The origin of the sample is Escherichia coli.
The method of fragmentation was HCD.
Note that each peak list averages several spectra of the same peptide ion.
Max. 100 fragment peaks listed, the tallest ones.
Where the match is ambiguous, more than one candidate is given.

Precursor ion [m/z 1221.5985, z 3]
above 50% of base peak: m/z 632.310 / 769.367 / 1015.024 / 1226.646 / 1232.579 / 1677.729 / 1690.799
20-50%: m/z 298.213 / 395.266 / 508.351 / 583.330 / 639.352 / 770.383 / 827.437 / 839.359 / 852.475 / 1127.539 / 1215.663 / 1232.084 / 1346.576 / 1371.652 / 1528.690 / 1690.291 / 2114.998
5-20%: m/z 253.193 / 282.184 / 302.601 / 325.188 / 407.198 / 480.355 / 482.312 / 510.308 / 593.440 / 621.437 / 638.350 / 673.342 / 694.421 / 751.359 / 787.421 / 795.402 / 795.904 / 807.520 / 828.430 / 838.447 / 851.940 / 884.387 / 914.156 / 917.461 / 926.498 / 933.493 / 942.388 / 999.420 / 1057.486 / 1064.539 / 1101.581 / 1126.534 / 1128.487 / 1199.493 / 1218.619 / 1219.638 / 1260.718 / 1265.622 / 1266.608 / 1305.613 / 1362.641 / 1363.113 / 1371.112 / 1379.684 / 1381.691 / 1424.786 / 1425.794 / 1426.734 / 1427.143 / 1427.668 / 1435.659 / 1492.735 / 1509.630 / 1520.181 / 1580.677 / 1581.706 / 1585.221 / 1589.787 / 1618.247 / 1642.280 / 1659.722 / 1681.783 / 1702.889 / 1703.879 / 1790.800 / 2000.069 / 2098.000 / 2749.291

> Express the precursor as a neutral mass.
By the relation M = (m/z − 1.00728) × 3, M is 3661.774 Da.

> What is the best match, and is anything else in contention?
(+57.02)-LLPLLWEMFPNHPNLLPAYFAEDDHPQMEK
ID confidence: 0.98

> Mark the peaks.
282.184 -> int. LPA | 325.188 -> int. PNL | 395.266 -> int. LLPA | 407.198 -> y3 | 510.308 -> int. PLLW | 632.310 -> y5 | 639.352 -> int. PLLWE | 673.342 -> int. PNHPNL | 751.359 -> y6-H2O | 769.367 -> y6 | 770.383 -> int. PLLWEM | 839.359 -> y14^2 | 884.387 -> y7 | 999.420 -> y8 | 1126.534 -> y19^2 | 1128.487 -> y9 | 1199.493 -> y10 | 1232.084 -> y21^2 | 1232.579 -> y21^2 iso1 | 1305.613 -> y22^2 | 1346.576 -> y11 | 1362.641 -> y23-NH3^2 | 1371.112 -> y23^2 | 1381.691 -> b23-NH3^2 | 1427.143 -> y24-NH3^2 | 1427.668 -> y24-NH3^2 iso1 | 1435.659 -> y24^2 | 1509.630 -> y12 | 1520.181 -> y25-NH3^2 | 1528.690 -> y25^2 | 1580.677 -> y13 | 1581.706 -> y13 iso1 | 1585.221 -> y26^2 | 1659.722 -> y14-H2O | 1677.729 -> y14 | 1681.783 -> y28-NH3^2 | 1690.291 -> y28^2 | 1690.799 -> y28^2 iso1 | 1790.800 -> y15 | 2098.000 -> y18-NH3 | 2114.998 -> y18